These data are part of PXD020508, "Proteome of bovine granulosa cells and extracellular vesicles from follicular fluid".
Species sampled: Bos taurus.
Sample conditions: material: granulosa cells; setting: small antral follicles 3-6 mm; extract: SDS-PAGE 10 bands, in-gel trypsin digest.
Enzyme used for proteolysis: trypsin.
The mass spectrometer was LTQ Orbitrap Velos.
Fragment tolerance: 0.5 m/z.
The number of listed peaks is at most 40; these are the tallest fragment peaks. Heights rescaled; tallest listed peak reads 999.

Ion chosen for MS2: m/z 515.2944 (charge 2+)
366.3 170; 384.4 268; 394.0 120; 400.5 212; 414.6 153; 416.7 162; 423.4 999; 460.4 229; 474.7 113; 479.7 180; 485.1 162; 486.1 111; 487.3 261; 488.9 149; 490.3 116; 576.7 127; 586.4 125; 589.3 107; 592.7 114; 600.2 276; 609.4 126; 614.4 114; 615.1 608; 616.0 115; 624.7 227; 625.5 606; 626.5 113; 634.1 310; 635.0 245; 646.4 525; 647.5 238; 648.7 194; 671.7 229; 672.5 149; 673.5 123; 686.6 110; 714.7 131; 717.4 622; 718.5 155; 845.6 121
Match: ALQSDRLAR
Chance of being right: 90%
Close rivals: none
PTMs: none | Molecular formula: C42H76N16O14 | Matched intensity: 25% | Bonds covered: 4 of 8 | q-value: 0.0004 | Neutral mass: 1028.574 Da | Stretches of unproven order: A1-L2, D5-R6, L7-R9
Peak labels: 400.5 = b4, 423.4 = y7++, 671.7 = b6, 717.4 = y6, 718.5 = y6 13C, 845.6 = y7